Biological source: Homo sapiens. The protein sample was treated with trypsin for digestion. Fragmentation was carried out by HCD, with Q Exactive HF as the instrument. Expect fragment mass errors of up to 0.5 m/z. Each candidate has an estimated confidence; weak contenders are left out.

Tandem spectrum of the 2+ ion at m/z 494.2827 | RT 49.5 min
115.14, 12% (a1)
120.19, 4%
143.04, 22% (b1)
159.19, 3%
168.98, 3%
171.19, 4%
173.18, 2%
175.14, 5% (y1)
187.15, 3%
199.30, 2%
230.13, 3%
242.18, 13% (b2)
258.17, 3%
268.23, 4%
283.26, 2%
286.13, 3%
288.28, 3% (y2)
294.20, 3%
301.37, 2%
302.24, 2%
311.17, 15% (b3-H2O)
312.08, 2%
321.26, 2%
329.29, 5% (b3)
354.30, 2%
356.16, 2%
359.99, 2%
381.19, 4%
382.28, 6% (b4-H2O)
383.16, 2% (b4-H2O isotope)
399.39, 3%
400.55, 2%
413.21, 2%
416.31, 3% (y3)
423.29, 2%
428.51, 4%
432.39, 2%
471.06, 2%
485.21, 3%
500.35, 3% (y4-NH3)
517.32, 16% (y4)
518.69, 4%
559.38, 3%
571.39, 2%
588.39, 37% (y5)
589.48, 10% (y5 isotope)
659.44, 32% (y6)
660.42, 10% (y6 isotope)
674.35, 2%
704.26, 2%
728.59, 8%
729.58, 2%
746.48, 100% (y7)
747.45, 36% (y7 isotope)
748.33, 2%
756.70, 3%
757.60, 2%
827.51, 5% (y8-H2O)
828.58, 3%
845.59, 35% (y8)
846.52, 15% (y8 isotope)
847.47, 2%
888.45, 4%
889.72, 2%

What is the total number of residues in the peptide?
9 residues long.

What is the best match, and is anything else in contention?
[Carbamyl]-VVSAATQLR, 85%

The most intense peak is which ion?
Identity of m/z 746.48: y7 - the last 7 residues (SAATQLR), charge 1+.

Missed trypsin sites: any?
No site was missed.

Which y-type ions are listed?
y1, y2, y3, y4, y5, y6, y7 and y8.

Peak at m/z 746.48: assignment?
m/z 746.48 is labelled y7, which refers to the last 7 residues (SAATQLR), charge 1+.